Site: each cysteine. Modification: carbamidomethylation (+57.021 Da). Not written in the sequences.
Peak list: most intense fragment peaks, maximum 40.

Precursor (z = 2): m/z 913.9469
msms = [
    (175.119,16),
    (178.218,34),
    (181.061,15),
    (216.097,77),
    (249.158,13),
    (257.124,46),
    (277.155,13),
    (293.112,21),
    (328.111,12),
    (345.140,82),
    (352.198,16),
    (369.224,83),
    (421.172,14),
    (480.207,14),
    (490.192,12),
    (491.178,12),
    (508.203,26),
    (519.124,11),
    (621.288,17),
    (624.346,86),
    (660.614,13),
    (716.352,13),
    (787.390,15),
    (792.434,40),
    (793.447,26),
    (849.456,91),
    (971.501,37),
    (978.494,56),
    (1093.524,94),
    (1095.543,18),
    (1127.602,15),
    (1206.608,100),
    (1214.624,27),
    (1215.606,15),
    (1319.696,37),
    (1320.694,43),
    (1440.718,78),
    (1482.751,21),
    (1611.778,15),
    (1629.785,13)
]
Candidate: SQEYLLDEGPAPGTPPR
Estimated confidence: very high, 99%
Competing matches: none
Modifications: none | Molecular formula: C80H123N21O28 | Intensity explained: 72% | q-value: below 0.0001 | Species: Homo sapiens | Residues whose order the peaks leave open: S1-Q2, P10-A11, P12-T14
Annotation: y12 = 1206.61 | y11 = 1093.52 | y9 = 849.46 | y6 = 624.35 | y3 = 369.22 | b3 = 345.14 | b2 = 216.10 | y10 = 978.49 | y13 iso1 = 1320.69 | y8 = 792.43 | y13 = 1319.70 | b4 = 508.20 | y14 = 1482.75 | EY internal = 293.11 | b5 = 621.29 | y3-NH3 = 352.20 | y1 = 175.12 | a4 = 480.21 | QEY internal = 421.17 | YL internal = 277.16 | YL-CO internal = 249.16 | b4-NH3 = 491.18 | b3-NH3 = 328.11 | b4-H2O = 490.19

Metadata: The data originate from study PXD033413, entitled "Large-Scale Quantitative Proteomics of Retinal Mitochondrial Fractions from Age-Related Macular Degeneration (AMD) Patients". Material from Homo sapiens was analysed. Sample details: material: retinal pigment epithelium, organelle-enriched fraction; clinical group: no AMD (Minnesota Grading System stage 1). Enzyme used for proteolysis: trypsin. Data were collected on Orbitrap Fusion Lumos.